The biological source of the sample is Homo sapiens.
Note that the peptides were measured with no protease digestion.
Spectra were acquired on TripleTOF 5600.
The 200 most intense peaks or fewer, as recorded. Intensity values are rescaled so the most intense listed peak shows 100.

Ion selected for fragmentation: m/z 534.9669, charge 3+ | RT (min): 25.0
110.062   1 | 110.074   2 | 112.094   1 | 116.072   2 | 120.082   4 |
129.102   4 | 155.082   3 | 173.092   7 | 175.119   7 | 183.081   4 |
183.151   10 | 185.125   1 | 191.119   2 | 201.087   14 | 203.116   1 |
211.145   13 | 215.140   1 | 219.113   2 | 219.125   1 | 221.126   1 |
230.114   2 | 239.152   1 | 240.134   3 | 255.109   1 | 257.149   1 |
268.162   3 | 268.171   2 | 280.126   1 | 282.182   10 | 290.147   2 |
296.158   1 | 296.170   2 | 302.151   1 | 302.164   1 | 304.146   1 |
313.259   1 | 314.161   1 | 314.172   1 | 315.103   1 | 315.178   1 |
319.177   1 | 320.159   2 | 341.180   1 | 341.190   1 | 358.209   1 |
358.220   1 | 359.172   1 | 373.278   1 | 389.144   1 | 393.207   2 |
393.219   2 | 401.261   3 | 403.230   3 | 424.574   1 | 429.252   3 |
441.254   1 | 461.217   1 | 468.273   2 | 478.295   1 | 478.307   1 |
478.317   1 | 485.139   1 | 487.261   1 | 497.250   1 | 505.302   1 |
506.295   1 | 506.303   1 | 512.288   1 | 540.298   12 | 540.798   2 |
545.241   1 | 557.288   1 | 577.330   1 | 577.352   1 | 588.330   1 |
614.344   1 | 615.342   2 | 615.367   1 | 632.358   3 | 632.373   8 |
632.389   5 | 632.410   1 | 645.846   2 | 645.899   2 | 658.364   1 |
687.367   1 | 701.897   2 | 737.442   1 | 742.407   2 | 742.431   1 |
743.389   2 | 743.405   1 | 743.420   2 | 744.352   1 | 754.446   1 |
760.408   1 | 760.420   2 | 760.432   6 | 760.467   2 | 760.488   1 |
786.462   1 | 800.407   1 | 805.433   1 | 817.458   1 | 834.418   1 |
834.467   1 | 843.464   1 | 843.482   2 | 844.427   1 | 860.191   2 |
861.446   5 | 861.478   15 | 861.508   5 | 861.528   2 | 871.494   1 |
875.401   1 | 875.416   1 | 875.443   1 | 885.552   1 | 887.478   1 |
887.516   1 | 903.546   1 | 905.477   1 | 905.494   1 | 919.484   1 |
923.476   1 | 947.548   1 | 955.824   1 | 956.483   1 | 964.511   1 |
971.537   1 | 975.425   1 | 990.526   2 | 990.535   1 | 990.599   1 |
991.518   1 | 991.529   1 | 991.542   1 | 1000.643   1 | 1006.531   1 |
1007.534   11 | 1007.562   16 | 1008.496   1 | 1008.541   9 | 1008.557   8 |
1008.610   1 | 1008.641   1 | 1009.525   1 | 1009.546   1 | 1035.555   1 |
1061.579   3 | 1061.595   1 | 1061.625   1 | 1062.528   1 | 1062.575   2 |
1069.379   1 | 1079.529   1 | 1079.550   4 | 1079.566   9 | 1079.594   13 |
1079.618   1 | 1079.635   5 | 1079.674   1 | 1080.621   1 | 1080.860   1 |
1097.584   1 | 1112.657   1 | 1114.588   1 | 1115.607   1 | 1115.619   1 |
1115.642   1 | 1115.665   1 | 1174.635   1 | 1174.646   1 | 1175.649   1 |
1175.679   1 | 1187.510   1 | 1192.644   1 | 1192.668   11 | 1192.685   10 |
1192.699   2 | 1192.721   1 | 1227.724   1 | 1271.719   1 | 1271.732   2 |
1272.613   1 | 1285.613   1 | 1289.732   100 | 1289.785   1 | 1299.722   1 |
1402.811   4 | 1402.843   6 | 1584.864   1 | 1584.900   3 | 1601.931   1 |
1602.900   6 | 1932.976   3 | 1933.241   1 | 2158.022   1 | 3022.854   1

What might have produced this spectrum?
EALPLAFTQKTIDR
P(correct): 99%
Other possibilities: -

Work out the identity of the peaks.
175.119 is y1; 290.147 is y2; 403.230 is y3; 632.373 is y5; 760.432 is y6; 861.478 is y7; 1079.594 is y9; 540.298 is y9++; 1192.668 is y10; 1289.732 is y11; 1402.811 is y12; 701.897 is y12++; 468.273 is y12+++; 201.087 is b2; 314.172 is b3; 742.407 is b7; 843.464 is b8; 615.342 is y5-NH3; 742.431 is y6-H2O; 990.526 is y8-H2O; 1061.579 is y9-H2O; 1174.646 is y10-H2O; 588.330 is y10-NH3++; 1271.719 is y11-H2O; 296.158 is b3-H2O; 393.219 is b4-H2O; 506.295 is b5-H2O; 577.330 is b6-H2O; 173.092 is a2; 1602.900 is p; 183.151 is LP-CO internal; 185.125 is AL internal; 191.119 is AF-CO internal; 211.145 is LP internal; 215.140 is TI internal; 219.113 is AF internal; 230.114 is TQ internal; 282.182 is ALP internal; 302.151 is AFT-H2O internal; 320.159 is AFT internal; 358.209 is TQK internal; 429.252 is PLAF internal; 658.364 is PLAFTQ internal; 120.082 is immonium F; 540.798 is y9++ iso1; 743.405 is b7 iso1; 991.518 is y8-H2O iso1; 1175.649 is y10-H2O iso1